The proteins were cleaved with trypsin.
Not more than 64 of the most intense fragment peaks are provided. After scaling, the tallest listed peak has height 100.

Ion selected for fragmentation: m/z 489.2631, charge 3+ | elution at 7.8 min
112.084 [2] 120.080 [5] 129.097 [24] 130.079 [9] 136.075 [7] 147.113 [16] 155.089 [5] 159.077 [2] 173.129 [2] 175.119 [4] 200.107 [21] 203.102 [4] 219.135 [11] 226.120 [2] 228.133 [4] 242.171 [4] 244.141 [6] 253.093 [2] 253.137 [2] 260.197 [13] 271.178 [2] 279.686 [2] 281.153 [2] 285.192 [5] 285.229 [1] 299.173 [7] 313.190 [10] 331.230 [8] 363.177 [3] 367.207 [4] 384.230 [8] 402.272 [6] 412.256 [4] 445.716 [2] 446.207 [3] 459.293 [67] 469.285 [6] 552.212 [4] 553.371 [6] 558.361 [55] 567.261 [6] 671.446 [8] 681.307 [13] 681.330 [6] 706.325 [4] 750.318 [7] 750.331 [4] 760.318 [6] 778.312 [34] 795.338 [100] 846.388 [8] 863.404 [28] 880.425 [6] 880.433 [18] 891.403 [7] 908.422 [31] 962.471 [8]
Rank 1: KDHGEGGNIVGAALK
Assignment confidence: firm
PTMs: none | Monoisotopic mass: 1464.7685 Da | Precursor mass error: -0.7 ppm | Intensity explained: 60% | Bonds covered: 7 of 14
Peak annotations: y1+ (147.113), b2-H2O+ (226.120), int NI (228.133), int DH (253.093), y2+ (260.197), y6++ (279.686), int VGAA (299.173), int GAAL (313.190), y3+ (331.230), b3-H2O+ (363.177), y4+ (402.272), b9-NH3++ (446.207), y5+ (459.293), y6+ (558.361), y7+ (671.446), b8-NH3+ (778.312), b8+ (795.338), a9+ (880.425), b9-NH3+ (891.403), b9+ (908.422)